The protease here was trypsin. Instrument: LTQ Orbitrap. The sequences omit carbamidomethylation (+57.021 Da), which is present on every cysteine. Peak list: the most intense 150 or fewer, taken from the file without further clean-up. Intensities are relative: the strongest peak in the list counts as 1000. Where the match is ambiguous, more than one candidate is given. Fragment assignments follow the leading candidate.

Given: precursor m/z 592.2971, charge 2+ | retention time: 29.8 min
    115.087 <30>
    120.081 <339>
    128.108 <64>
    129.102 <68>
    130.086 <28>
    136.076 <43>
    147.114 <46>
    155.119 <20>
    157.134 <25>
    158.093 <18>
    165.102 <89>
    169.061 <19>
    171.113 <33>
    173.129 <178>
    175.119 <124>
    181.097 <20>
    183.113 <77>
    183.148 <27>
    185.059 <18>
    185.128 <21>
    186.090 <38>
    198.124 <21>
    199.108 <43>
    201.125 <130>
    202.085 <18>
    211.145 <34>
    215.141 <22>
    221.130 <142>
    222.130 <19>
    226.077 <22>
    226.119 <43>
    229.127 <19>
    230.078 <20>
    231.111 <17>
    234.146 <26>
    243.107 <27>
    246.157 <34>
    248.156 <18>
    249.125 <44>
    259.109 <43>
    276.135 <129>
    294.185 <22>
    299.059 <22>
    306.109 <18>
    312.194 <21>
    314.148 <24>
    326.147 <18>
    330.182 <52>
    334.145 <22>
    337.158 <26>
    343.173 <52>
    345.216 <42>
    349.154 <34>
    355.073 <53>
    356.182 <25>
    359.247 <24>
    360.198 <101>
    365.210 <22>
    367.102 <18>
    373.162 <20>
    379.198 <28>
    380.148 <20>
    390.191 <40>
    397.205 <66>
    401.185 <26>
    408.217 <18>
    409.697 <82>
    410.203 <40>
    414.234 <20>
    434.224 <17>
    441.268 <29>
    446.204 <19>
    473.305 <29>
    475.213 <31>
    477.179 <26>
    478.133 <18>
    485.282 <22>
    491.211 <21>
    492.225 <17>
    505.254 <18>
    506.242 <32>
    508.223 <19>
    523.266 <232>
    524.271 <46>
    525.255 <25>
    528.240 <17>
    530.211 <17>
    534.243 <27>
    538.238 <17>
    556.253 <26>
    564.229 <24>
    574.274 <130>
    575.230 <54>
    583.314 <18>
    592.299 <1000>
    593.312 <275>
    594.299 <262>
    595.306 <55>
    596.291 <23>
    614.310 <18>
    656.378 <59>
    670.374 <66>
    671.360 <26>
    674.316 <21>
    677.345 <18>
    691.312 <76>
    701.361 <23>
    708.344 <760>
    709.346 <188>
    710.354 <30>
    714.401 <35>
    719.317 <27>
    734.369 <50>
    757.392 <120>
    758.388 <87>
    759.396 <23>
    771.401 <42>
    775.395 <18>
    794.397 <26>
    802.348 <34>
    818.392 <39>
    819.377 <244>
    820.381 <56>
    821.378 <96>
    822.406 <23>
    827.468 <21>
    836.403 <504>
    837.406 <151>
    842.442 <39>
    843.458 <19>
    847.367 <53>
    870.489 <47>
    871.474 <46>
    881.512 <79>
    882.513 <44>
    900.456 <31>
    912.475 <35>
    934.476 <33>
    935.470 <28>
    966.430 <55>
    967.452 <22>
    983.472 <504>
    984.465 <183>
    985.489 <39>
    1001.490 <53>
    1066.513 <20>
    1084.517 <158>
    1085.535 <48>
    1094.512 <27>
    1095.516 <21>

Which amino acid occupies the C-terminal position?
Arginine (R).

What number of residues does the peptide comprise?
10 residues.

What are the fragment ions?
y1 = 175.12 | y2 = 246.16 | y3 = 360.20 | y4 = 523.27 | y5 = 594.30 | y6 = 708.34 | y7 = 836.40 | y8 = 983.47 | y9 = 1084.52 | b2 = 201.13 | y1-NH3 = 158.09 | y2-NH3 = 229.13 | y3-NH3 = 343.17 | y4-H2O = 505.25 | y4-NH3 = 506.24 | y6-NH3 = 691.31 | y7-NH3 = 819.38 | y8-NH3 = 966.43 | y9-H2O = 1066.51 | y9-NH3^2 = 534.24 | b2-H2O = 183.11 | b3-H2O = 330.18 | a2 = 173.13 | precursor^2 = 592.30 | int. TF-CO = 221.13 | int. QN = 243.11 | int. TF = 249.13 | int. FQ = 276.14 | int. QNA = 314.15 | int. NAY = 349.15 | F immonium = 120.08 | Y immonium = 136.08 | int. TF-CO+i = 222.13 | y4+i = 524.27 | y5+i = 595.31 | y6+i = 709.35 | y6+2i = 710.35 | y7-NH3+i = 820.38 | y7+i = 837.41

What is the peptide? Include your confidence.
VTFQNAYNAR (99%)

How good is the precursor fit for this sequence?
We calculate m/z 592.2964, so the error is +1.2 ppm.

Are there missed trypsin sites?
Zero missed sites.

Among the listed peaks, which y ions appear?
y1, y2, y3, y4, y5, y6, y7, y8 and y9.

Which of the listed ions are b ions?
b2.